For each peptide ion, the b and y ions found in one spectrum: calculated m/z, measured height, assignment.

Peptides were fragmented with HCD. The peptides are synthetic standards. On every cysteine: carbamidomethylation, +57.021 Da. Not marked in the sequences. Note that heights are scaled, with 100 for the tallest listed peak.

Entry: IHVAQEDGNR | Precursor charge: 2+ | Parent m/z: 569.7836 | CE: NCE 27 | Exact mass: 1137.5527
   Ion m/z   Relative        Ion
   175.119          2       y(1)
   251.150         76       b(2)
   346.183         11       y(3)
   350.219         40       b(3)
   421.256          7       b(4)
   444.712          1     y(8)^2
   461.210          4       y(4)
   513.242         69     y(9)^2
   549.314          4       b(5)
   590.253          7       y(5)
   678.357          1       b(6)
   718.311         14       y(6)
   789.349         62       y(7)
   793.384          4       b(7)
   850.405          1       b(8)
   888.417        100       y(8)
  1025.476          1       y(9)

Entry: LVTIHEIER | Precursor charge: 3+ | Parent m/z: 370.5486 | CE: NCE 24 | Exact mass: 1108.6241
   Ion m/z   Relative        Ion
   175.119          6       y(1)
   213.160          8       b(2)
   282.679          1     b(5)^2
   304.162          2       y(2)
   314.207          1       b(3)
   342.177        100     y(5)^2
   398.719         16     y(6)^2
   417.246         10       y(3)
   449.243         59     y(7)^2
   498.777         38     y(8)^2
   546.288         24       y(4)
   683.347         39       y(5)
   693.393          1       b(6)
   796.431          5       y(6)
   897.479          1       y(7)

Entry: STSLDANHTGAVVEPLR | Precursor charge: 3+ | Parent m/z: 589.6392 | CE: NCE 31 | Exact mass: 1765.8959
   Ion m/z   Relative        Ion
   175.119         16       y(1)
   189.087         35       b(2)
   276.119          3       b(3)
   307.187          3     y(5)^2
   385.256         31       y(3)
   514.298         25       y(4)
   539.804         14    y(10)^2
   596.825          6    y(11)^2
   613.367         31       y(5)
   632.344         15    y(12)^2
   689.857         60    y(13)^2
   712.435          9       y(6)
   746.399         29    y(14)^2
   789.915        100    y(15)^2
   840.494         25       y(8)
   941.541         20       y(9)
  1078.600          7      y(10)

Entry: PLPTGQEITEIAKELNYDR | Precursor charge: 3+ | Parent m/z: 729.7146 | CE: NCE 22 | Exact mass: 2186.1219
   Ion m/z   Relative        Ion
   175.119          3       y(1)
   211.144         54       b(2)
   308.197          1       b(3)
   409.245          2       b(4)
   453.209          1       y(3)
   466.266          1       b(5)
   469.241          1     y(7)^2
   504.759          1     y(8)^2
   561.301          1     y(9)^2
   567.252          1       y(4)
   594.325          1       b(6)
   625.822          1    y(10)^2
   676.346          1    y(11)^2
   680.336          1       y(5)
   723.367          1       b(7)
   732.888          1    y(12)^2
   797.410          1    y(13)^2
   809.379          1       y(6)
   861.439          1    y(14)^2
   889.950          6    y(15)^2
   937.474          1       y(7)
   940.473          3    y(16)^2
   989.000        100    y(17)^2
  1007.012          1    b(18)^2
  1008.511          1       y(8)
  1045.542          2    y(18)^2

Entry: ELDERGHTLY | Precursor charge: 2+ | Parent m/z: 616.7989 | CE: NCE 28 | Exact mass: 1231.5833
   Ion m/z   Relative        Ion
   182.081          8       y(1)
   243.134          5       b(2)
   295.165         20       y(2)
   358.161          2       b(3)
   419.196         23     b(7)^2
   438.222         10     y(7)^2
   469.720        100     b(8)^2
   487.203          1       b(4)
   495.736          6     y(8)^2
   526.262         70     b(9)^2
   533.272          2       y(4)
   552.278          8     y(9)^2
   590.293          3       y(5)
   643.305          4       b(5)
   700.326          3       b(6)
   746.394          3       y(6)
   837.385         33       b(7)
   875.437          7       y(7)
   938.433         19       b(8)
   990.464         23       y(8)
  1051.517          3       b(9)
  1103.548          1       y(9)

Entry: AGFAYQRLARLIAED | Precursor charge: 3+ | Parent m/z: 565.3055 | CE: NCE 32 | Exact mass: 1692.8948
   Ion m/z   Relative        Ion
   129.066          9       b(2)
   134.045         22       y(1)
   263.087          2       y(2)
   276.134         12       b(3)
   334.124          2       y(3)
   347.171          3       b(4)
   397.701          1     b(7)^2
   447.209          1       y(4)
   510.235          1       b(5)
   528.812          3     y(9)^2
   567.812          4    b(10)^2
   592.841          8    y(10)^2
   624.354          3    b(11)^2
   674.373         52    y(11)^2
   680.896         13    b(12)^2
   709.891        100    y(12)^2
   716.415         20    b(13)^2
   780.936         30    b(14)^2
   783.425         46    y(13)^2
   787.431          2       y(7)
   794.394          1       b(7)
   811.936         69    y(14)^2
   900.515          2       y(8)

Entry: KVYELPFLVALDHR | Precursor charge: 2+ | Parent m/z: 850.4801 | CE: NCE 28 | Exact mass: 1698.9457
   Ion m/z   Relative        Ion
   175.119         10       y(1)
   228.171          5       b(2)
   312.178         55       y(2)
   391.234          4       b(3)
   427.205          4       y(3)
   520.277          9       b(4)
   534.303          9     y(9)^2
   540.289          2       y(4)
   590.846          3    y(10)^2
   611.326         11       y(5)
   633.361         46       b(5)
   710.394         10       y(6)
   730.413          2       b(6)
   736.898         13    y(12)^2
   786.433          6    y(13)^2
   823.478          5       y(7)
   877.482          3       b(7)
   990.566          4       b(8)
  1067.600        100       y(9)
  1089.634          6       b(9)
  1180.684         13      y(10)
  1309.726          5      y(11)
  1388.782         10      b(12)
  1472.790          6      y(12)

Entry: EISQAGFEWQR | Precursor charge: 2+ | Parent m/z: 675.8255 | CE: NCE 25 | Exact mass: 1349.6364
   Ion m/z   Relative        Ion
   175.119         12       y(1)
   243.134         23       b(2)
   303.178         12       y(2)
   330.166          4       b(3)
   383.188          1     y(5)^2
   447.217          1     y(7)^2
   458.225          6       b(4)
   489.257         23       y(3)
   511.246         26     y(8)^2
   529.262         14       b(5)
   554.762         23     y(9)^2
   586.283          2       b(6)
   611.304          2    y(10)^2
   618.299         29       y(4)
   733.352          2       b(7)
   765.368         17       y(5)
   822.389        100       y(6)
   862.394          1       b(8)
   893.426         69       y(7)
  1021.485         12       y(8)
  1048.473          1       b(9)
  1108.517         45       y(9)
  1176.532          1      b(10)

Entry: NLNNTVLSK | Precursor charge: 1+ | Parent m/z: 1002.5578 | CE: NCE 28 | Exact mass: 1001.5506
   Ion m/z   Relative        Ion
   228.134         26       b(2)
   234.145          9       y(2)
   342.177         13       b(3)
   347.229         40       y(3)
   446.297         67       y(4)
   456.220         22       b(4)
   547.345         48       y(5)
   557.268         92       b(5)
   656.336        100       b(6)
   661.388         47       y(6)
   769.420         43       b(7)
   775.431         66       y(7)
   856.452         25       b(8)
   888.515         16       y(8)

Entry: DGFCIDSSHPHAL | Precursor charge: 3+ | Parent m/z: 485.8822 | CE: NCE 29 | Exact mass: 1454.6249
   Ion m/z   Relative        Ion
   132.102         29       y(1)
   173.056         11       b(2)
   203.139         12       y(2)
   287.658          2     y(5)^2
   320.124         10       b(3)
   331.174          2     y(6)^2
   340.198          6       y(3)
   374.690         11     y(7)^2
   432.204         33     y(8)^2
   437.251         42       y(4)
   480.155          2       b(4)
   488.746         54     y(9)^2
   568.761        100    y(10)^2
   574.310          4       y(5)
   642.296          9    y(11)^2
   661.342          5       y(6)
   670.806          2    y(12)^2
   748.374         13       y(7)
   863.401         41       y(8)
   976.485          8       y(9)

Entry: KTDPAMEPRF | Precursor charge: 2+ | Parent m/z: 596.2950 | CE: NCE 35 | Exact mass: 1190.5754
   Ion m/z   Relative        Ion
   166.086          8       y(1)
   230.150         11       b(2)
   322.187          1       y(2)
   345.177         47       b(3)
   419.240         66       y(3)
   424.210         13     y(7)^2
   442.230          1       b(4)
   481.724          1     y(8)^2
   513.267          1       b(5)
   513.755          2     b(9)^2
   532.247          1     y(9)^2
   548.283          5       y(4)
   644.307          1       b(6)
   679.323          8       y(5)
   750.360          8       y(6)
   773.350          3       b(7)
   847.413        100       y(7)
   962.440         14       y(8)
  1063.488         10       y(9)